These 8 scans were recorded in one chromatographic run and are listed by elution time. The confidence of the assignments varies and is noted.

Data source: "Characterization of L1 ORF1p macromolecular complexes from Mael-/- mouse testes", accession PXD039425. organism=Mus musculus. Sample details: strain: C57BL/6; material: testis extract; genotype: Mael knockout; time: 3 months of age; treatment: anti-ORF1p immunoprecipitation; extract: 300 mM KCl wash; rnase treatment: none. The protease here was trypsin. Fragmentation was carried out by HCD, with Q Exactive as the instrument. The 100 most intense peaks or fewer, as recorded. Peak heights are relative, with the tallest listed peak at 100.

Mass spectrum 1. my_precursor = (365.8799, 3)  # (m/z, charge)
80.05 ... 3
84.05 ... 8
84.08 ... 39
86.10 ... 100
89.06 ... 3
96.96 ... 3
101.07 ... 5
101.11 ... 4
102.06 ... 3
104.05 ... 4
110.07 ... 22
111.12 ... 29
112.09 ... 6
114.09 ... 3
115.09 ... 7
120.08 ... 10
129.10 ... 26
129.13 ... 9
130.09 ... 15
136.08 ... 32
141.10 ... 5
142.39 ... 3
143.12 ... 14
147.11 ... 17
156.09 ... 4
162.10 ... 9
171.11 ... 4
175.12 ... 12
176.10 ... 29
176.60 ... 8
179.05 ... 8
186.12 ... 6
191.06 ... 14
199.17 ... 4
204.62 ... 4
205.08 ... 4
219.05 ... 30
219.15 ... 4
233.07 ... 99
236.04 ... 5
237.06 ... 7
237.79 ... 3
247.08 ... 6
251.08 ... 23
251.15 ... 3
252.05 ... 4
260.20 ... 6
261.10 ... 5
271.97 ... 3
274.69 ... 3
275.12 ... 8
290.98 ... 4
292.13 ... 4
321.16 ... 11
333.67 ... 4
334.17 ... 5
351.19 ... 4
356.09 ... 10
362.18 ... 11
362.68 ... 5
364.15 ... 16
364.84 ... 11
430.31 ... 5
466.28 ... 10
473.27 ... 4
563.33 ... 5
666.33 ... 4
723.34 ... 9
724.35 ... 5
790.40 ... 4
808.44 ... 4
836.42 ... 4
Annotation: 147.11 y1, 260.20 y2, 430.31 y4, 351.19 b2, 176.10 b2++, 666.33 b5, 333.67 b5++, 362.18 b6++, 129.10 y1-H2O, 130.09 y1-NH3, 84.08 immonium K-NH3, 86.10 immonium L/I, 101.11 immonium K, 110.07 immonium H, 112.09 immonium R-NH3, 176.60 b2++ 13C, 362.68 b6++ 13C
Sequence: (+57.02)-RHVTDGLLK (confidence 30%) or RH(+57.02)VTDGLLK (confidence 25%)
These differ only in where the modification sits.
Measured neutral mass: 1094.618 Da

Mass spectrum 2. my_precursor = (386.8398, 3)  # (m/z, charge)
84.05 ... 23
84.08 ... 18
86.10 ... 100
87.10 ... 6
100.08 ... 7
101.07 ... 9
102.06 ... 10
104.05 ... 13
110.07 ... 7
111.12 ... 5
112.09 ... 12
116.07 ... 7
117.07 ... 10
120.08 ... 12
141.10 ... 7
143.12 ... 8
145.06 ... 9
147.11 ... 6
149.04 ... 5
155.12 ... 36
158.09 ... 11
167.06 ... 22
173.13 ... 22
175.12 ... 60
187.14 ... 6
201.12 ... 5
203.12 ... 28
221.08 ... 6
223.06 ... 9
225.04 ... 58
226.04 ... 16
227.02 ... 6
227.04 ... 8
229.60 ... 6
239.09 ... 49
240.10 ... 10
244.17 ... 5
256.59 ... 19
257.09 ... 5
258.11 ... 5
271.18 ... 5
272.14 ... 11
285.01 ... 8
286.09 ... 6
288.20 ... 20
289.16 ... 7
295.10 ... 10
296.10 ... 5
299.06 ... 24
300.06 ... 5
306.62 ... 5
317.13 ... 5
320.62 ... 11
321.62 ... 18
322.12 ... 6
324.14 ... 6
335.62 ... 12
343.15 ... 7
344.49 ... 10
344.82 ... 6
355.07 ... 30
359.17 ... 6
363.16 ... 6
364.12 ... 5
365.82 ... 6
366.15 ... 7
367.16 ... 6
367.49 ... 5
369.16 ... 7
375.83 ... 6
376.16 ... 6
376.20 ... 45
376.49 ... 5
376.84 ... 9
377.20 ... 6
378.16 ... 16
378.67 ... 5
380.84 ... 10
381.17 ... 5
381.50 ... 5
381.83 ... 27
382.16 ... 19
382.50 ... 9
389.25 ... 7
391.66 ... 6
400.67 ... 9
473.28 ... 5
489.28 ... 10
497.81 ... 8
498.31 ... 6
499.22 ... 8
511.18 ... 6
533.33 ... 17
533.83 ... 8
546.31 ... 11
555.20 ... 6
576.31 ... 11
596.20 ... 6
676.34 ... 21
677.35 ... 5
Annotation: 175.12 y1, 289.16 y2, 376.20 y3, 489.28 y4, 576.31 y5, 400.67 y7++, 145.06 b2, 158.09 y1-NH3, 272.14 y2-NH3, 359.17 y3-NH3, 391.66 y7-H2O++, 499.22 y9-NH3++, 117.07 a2, 380.84 precursor-H2O+++, 86.10 immonium L/I, 112.09 immonium R-NH3, 87.10 immonium L/I 13C, 377.20 y3 13C, 381.17 precursor-H2O+++ 13C, 381.50 precursor-H2O+++ 13C2
Sequence: SGTIDASISNR plus a calcium ion in place of two protons (+37.947 Da), site not determined (confidence 90%)
Measured neutral mass: 1157.498 Da

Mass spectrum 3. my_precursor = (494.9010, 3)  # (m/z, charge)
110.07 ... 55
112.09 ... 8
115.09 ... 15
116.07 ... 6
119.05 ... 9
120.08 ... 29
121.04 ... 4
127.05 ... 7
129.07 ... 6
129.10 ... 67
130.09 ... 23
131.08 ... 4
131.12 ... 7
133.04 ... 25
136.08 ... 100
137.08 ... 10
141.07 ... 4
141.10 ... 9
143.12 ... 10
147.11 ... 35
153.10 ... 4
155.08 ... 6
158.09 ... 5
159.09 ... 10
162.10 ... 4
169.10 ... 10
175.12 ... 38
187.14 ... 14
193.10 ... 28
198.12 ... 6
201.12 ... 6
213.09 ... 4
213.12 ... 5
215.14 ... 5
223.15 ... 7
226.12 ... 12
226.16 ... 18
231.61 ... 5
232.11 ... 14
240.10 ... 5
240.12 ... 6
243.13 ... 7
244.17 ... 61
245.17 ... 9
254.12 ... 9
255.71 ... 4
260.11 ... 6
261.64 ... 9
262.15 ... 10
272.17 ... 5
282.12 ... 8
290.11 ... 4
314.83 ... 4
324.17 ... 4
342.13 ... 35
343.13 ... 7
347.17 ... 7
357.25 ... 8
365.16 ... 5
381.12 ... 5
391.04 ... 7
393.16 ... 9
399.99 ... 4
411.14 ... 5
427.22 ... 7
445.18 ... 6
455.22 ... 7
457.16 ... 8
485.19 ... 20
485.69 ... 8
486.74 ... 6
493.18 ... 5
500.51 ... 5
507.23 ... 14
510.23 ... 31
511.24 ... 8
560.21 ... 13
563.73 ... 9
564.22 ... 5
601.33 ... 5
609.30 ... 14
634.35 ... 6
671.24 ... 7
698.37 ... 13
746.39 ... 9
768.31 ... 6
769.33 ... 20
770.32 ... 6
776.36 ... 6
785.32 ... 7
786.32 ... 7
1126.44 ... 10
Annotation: 147.11 y1, 244.17 y2, 357.25 y3, 601.33 y5, 698.37 y6, 226.12 b2, 507.23 b5, 254.12 b5++, 785.32 b7, 393.16 b7++, 1126.44 b10, 563.73 b10++, 129.10 y1-H2O, 130.09 y1-NH3, 226.16 y2-H2O, 768.31 b7-NH3, 198.12 a2, 282.12 SGH internal, 342.13 DPE internal, 457.16 DPED internal, 110.07 immonium H, 136.08 immonium Y, 137.08 immonium Y 13C, 245.17 y2 13C, 343.13 DPE internal 13C, 786.32 b7 13C
Sequence: PQSGHYDPEDIPK (confidence 99%)
Source protein: Meiosis-specific coiled-coil domain-containing protein MEIOC (Meioc, A2AG06)
Position in protein: 618-630
Measured neutral mass: 1481.681 Da

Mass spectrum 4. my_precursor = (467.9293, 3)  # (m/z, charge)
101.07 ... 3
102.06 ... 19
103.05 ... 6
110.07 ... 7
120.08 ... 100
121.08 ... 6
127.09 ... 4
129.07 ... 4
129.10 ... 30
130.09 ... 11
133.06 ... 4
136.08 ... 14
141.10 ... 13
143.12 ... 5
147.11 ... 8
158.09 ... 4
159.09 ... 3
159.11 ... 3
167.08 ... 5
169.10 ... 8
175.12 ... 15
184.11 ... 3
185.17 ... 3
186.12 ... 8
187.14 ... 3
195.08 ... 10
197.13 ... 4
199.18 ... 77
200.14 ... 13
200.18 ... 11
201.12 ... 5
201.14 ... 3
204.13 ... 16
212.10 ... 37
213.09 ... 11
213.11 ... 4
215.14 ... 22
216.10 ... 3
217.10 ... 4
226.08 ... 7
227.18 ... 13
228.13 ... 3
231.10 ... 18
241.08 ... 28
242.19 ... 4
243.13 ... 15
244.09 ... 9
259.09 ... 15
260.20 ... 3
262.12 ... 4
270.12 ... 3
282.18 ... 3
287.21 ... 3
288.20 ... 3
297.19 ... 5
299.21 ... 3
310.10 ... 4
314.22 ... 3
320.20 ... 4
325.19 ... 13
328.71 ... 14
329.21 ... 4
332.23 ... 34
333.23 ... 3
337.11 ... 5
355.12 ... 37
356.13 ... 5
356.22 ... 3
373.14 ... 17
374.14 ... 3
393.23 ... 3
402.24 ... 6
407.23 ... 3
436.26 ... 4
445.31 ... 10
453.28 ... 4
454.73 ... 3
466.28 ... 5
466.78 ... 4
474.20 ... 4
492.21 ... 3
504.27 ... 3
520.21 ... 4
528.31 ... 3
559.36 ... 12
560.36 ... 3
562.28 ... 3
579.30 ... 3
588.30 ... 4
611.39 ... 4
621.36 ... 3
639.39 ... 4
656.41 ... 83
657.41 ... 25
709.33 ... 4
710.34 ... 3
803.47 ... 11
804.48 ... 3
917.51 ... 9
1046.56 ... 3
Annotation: 147.11 y1, 332.23 y2, 445.31 y3, 559.36 y4, 656.41 y5, 328.71 y5++, 803.47 y6, 402.24 y6++, 917.51 y7, 1046.56 y8, 588.30 y9++, 227.18 b2, 356.22 b3, 129.10 y1-H2O, 130.09 y1-NH3, 314.22 y2-H2O, 639.39 y5-NH3, 320.20 y5-NH3++, 579.30 y9-H2O++, 199.18 a2, 184.11 PN-CO internal, 200.14 NI-CO internal, 212.10 PN internal, 215.14 IE-CO internal, 216.10 EN-CO internal, 226.08 EN-H2O internal, 228.13 NI internal, 231.10 EE-CO internal, 241.08 EE-H2O internal, 243.13 IE internal, 244.09 EN internal, 259.09 EE internal, 262.12 NF internal, 299.21 IK(+57.02) internal, 325.19 PNI internal, 355.12 EEN-H2O internal, 373.14 EEN internal, 520.21 EENF internal, 102.06 immonium E, 120.08 immonium F, 121.08 immonium F 13C, 200.18 a2 13C, 201.14 NI-CO internal 13C, 213.11 PN internal 13C, 329.21 y5++ 13C, 333.23 y2 13C, 356.13 EEN-H2O internal 13C, 374.14 EEN internal 13C, 560.36 y4 13C, 657.41 y5 13C
Sequence: IIEENFPNIK(+57.02)K (confidence 60%) or IIEENFPNLK(+57.02)K (confidence 15%)
These differ only by I and L, which have the same mass.
Measured neutral mass: 1400.766 Da

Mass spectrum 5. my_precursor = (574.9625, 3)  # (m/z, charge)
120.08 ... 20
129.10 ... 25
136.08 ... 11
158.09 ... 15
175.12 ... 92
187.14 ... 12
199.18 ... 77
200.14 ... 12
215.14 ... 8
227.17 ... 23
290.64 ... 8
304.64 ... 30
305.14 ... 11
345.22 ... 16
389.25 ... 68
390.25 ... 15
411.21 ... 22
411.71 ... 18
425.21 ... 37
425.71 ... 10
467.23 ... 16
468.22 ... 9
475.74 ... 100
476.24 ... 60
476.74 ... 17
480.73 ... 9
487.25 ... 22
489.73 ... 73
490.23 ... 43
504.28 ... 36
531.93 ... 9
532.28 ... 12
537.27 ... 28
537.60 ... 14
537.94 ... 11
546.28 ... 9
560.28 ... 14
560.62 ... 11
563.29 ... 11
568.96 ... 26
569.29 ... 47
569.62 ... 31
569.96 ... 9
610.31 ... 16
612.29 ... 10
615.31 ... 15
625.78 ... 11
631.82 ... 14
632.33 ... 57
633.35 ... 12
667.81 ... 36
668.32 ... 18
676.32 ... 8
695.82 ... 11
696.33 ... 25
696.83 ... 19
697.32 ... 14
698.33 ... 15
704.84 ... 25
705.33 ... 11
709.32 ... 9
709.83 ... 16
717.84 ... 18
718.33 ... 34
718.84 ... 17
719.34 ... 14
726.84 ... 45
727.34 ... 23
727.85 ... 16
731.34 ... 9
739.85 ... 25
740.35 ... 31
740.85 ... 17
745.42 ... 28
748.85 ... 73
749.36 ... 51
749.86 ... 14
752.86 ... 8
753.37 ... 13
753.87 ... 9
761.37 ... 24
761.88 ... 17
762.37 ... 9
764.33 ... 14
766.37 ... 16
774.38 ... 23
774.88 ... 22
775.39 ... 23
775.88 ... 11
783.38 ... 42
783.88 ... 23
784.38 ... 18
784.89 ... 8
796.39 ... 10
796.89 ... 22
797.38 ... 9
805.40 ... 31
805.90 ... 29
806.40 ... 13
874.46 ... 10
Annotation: 175.12 y1, 389.25 y3, 504.28 y4, 632.33 y5, 745.42 y6, 698.33 y11++, 748.85 y12++, 805.40 y13++, 537.27 y13+++, 227.17 b2, 158.09 y1-NH3, 487.25 y4-NH3, 615.31 y5-NH3, 625.78 y10-NH3++, 739.85 y12-H2O++, 740.35 y12-NH3++, 796.39 y13-H2O++, 796.89 y13-NH3++, 199.18 a2, 568.96 precursor-H2O+++, 569.29 precursor-NH3+++, 390.25 y3 13C, 537.60 y13+++ 13C, 740.85 y12-NH3++ 13C, 749.36 y12++ 13C, 749.86 y12++ 13C2, 797.38 y13-NH3++ 13C, 805.90 y13++ 13C, 806.40 y13++ 13C2
Sequence: ILTQNIQEIQDTIR with a calcium ion in place of two protons (+37.947 Da); the site is not settled (confidence 90%)
Measured neutral mass: 1721.866 Da

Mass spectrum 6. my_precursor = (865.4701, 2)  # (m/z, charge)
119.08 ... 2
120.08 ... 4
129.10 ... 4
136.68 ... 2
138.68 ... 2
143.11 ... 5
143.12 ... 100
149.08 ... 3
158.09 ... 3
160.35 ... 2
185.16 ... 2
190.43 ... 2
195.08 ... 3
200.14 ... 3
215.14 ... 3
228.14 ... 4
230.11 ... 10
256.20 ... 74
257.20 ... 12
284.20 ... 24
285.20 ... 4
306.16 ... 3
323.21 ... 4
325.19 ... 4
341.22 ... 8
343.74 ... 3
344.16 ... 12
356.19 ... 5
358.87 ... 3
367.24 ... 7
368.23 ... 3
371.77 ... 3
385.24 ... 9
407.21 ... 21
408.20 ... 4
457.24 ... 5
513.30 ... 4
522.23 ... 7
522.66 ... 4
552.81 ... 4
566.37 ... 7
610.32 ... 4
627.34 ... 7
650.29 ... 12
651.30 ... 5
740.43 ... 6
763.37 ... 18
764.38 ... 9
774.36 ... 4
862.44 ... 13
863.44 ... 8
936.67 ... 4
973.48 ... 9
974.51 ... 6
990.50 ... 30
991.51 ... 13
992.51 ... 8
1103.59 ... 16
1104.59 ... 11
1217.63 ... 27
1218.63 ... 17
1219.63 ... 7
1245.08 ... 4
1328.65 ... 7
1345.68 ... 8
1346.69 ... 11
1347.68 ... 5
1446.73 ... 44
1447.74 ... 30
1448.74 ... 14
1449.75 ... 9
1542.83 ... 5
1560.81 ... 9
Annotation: 306.16 y2, 407.21 y3, 522.23 y4, 650.29 y5, 763.37 y6, 862.44 y7, 990.50 y8, 1103.59 y9, 1217.63 y10, 1345.68 y11, 1446.73 y12, 284.20 b2, 385.24 b3, 513.30 b4, 627.34 b5, 740.43 b6, 158.09 y1-NH3, 973.48 y8-NH3, 1328.65 y11-NH3, 367.24 b3-H2O, 610.32 b5-NH3, 143.12 a1, 256.20 a2, 200.14 NI-CO internal, 215.14 LT internal, 228.14 NI internal, 230.11 TQ internal, 341.22 IQV internal, 344.16 TQN internal, 356.19 QNI internal, 457.24 LTQN internal, 257.20 a2 13C, 285.20 b2 13C, 651.30 y5 13C, 764.38 y6 13C, 863.44 y7 13C, 991.51 y8 13C, 992.51 y8 13C2, 1104.59 y9 13C, 1218.63 y10 13C, 1219.63 y10 13C2, 1346.69 y11 13C, 1347.68 y11 13C2, 1447.74 y12 13C, 1448.74 y12 13C2, 1449.75 y12 13C3
Sequence: (+57.02)-ILTQNIQVIQDTMR (confidence 55%)
Measured neutral mass: 1728.926 Da

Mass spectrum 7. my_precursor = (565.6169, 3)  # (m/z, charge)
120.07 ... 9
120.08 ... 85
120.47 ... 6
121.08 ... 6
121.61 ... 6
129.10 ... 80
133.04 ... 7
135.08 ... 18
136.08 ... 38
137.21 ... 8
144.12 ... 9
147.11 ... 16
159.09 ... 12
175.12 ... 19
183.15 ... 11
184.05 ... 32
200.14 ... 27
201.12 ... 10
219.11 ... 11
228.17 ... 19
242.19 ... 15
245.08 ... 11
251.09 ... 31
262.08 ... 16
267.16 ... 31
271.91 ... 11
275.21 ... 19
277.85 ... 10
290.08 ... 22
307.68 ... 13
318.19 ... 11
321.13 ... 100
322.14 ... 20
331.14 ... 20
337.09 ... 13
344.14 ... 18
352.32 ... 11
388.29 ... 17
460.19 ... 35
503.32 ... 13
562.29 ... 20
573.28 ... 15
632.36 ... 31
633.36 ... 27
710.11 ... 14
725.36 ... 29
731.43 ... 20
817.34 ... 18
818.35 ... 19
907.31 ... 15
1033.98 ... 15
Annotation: 147.11 y1, 275.21 y2, 388.29 y3, 503.32 y4, 632.36 y5, 731.43 y6, 331.14 b2, 460.19 b3, 573.28 b4, 817.34 b6, 129.10 y1-H2O, 307.68 y5-H2O++, 344.14 VED internal, 120.08 immonium F, 133.04 immonium C(cam), 121.08 immonium F 13C
Sequence: (+57.02)-LC(+57.02)ELEDFVEDLKK (confidence 90%)
Measured neutral mass: 1693.829 Da

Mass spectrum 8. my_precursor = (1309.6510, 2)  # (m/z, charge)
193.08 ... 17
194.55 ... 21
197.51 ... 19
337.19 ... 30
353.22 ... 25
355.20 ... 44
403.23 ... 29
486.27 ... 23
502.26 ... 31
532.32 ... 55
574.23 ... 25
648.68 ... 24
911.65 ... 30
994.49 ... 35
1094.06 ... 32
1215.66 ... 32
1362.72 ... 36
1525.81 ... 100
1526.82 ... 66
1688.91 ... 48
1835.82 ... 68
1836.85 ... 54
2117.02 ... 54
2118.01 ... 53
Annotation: 532.32 y4, 1215.66 y10, 574.23 b5
Sequence: LEDDTILEYPVDVQNN(+0.98)QVPFLR (confidence 20%) or LEDDTILEYPVDVQNNQVPFLR picked at isotope +1 (confidence 15%) or LEDDTILEYPVDVQN(+0.98)NQVPFLR (confidence 15%)
The extra dalton could be deamidation or an isotope peak.
Measured neutral mass: 2617.287 Da